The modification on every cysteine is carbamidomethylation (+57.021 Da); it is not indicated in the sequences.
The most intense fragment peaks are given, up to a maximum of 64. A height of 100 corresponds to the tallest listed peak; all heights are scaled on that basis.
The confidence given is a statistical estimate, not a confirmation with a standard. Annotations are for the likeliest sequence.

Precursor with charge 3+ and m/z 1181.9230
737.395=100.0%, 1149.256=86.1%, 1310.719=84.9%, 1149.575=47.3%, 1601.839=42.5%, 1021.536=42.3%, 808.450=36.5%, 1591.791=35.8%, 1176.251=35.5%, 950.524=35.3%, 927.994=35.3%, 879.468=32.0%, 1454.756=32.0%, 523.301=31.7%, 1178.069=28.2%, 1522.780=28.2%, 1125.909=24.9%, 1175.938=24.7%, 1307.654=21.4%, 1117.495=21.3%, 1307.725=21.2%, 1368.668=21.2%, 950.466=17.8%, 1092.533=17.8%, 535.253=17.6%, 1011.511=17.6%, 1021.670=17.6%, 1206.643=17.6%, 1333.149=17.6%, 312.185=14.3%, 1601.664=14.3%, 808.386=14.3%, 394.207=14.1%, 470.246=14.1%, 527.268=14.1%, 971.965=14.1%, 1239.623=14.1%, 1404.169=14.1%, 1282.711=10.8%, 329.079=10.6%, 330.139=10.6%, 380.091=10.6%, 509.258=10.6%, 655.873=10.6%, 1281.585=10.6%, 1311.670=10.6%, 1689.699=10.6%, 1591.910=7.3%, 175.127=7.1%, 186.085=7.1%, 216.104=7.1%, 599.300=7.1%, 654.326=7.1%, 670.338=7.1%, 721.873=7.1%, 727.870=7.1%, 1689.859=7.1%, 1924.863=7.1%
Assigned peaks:
ion	m/z
y4	470.246
y5-H2O	509.258
b5	523.301
y5	527.268
b13++	655.873
y15++	727.870
y7	737.395
y8	808.450
y9	879.468
y19++	927.994
y10	950.524
b19++	971.965
y11	1021.536
prec-H3PO4+++	1149.256
prec-H2O+++	1175.938
prec-NH3+++	1176.251
y13	1206.643
y25++	1281.585
b13	1310.719
b26++	1333.149
b27++	1368.668
b28++	1404.169
y15	1454.756
b15	1522.780
y16	1601.839
Putative peptide: APTPRPPPPASLQPDS[Phospho]PGVFFTNAAAAAPLGSAHR (90%)
Precursor error: +0.3 ppm
Explained intensity: 62%
Precursor neutral mass: 3542.747 Da

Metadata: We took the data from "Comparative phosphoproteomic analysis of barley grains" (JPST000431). The study asks how abscisic acid signalling through protein phosphorylation changes during after-ripening, when barley seed dormancy is lost. Phosphoproteomes of embryos from barley grains were compared. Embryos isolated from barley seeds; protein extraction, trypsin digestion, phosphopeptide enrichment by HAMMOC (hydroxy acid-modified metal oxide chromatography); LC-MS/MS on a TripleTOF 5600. The digest was prepared with trypsin. Acquired on TripleTOF 5600.